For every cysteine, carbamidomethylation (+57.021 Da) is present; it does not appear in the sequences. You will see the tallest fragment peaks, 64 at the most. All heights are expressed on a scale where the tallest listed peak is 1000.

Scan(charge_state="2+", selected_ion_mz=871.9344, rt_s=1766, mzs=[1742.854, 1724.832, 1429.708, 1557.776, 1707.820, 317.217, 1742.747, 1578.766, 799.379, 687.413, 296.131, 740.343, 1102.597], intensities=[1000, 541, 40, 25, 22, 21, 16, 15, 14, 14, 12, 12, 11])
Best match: QGGAPDDSKAEEGLAAVK
Chance of being right: 90%
Monoisotopic mass: 1741.8483 Da
Precursor mass error: +3.4 ppm
Intensity explained: 67%
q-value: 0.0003
Peptide ends: one end was not made by the enzyme
What each peak is: 296.131 -> b4-H2O, 317.217 -> y3, 687.413 -> y7, 740.343 -> b16-H2O^2, 799.379 -> y17-NH3^2, 1102.597 -> y11, 1429.708 -> y14, 1557.776 -> y16, 1578.766 -> b17-H2O, 1742.854 -> parent

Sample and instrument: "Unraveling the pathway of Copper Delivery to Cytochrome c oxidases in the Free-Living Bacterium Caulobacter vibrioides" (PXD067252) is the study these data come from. The sample under study is from Caulobacter vibrioides NA1000. Sample conditions: strain: NA1000; material: whole cells. Digestion protease: trypsin. Instrument | timsTOF Pro.